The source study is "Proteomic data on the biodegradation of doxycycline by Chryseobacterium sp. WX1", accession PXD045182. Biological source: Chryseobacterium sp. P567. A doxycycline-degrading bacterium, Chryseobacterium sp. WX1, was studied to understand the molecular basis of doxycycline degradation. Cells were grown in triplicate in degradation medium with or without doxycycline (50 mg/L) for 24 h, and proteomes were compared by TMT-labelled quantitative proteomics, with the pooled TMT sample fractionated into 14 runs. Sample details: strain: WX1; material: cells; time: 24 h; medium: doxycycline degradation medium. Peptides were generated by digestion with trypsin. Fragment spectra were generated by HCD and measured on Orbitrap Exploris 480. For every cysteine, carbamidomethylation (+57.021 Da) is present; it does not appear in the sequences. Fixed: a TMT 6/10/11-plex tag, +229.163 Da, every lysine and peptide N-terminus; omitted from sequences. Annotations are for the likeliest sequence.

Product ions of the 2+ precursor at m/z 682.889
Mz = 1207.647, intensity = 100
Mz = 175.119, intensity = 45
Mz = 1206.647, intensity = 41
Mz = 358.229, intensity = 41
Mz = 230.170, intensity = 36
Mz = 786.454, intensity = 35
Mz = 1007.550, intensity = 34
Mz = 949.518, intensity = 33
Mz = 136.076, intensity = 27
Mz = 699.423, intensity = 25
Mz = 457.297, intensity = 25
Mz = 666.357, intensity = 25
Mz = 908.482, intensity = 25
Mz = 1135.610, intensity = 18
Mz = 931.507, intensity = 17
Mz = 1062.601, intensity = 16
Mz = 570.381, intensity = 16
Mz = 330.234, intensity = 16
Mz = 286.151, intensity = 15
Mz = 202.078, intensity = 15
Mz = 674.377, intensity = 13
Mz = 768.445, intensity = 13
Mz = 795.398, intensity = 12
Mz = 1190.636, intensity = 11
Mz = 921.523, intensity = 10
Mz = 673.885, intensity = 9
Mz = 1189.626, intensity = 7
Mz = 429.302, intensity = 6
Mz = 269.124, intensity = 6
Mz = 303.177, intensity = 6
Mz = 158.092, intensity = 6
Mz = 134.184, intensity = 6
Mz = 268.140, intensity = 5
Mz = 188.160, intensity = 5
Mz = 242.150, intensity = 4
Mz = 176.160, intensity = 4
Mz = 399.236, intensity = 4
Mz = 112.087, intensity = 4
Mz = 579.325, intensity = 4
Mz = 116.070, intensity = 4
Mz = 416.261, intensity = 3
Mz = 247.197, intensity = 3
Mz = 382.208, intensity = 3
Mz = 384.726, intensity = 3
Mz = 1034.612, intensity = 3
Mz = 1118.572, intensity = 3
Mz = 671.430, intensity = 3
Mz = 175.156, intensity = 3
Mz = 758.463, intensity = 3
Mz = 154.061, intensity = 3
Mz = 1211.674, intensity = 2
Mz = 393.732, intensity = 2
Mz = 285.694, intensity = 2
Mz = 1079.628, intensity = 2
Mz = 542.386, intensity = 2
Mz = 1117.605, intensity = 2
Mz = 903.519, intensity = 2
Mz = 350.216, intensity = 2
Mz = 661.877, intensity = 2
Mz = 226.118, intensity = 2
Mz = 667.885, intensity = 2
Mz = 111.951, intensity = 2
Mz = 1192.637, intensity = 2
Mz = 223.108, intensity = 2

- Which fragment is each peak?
  175.119 [y1+ +R] | 303.177 [y2+ +Q] | 416.261 [y3+ +I] | 579.325 [y4+ +Y] | 666.357 [y5+ +S] | 795.398 [y6+ +E] | 908.482 [y7+ +L] | 1007.550 [y8+ +V] | 358.229 [b1+ +Q] | 457.297 [b2+ +V] | 570.381 [b3+ +L] | 699.423 [b4+ +E] | 786.454 [b5+ +S] | 949.518 [b6+ +Y] | 1062.601 [b7+ +I] | 158.092 [y1-NH3+] | 286.151 [y2-NH3+] | 399.236 [y3-NH3+] | 768.445 [b5-H2O+] | 931.507 [b6-H2O+] | 330.234 [a1+] | 429.302 [a2+] | 542.386 [a3+] | 671.430 [a4+] | 758.463 [a5+] | 921.523 [a6+] | 1034.612 [a7+] | 673.885 [precursor-H2O++] | 674.377 [precursor-NH3++] | 242.150 [internal IQ] | 112.087 [imm. R-NH3] | 136.076 [imm. Y] | 230.170 [cleaved tag]

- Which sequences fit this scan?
  QVLESYIQR
Est. probability: 0.99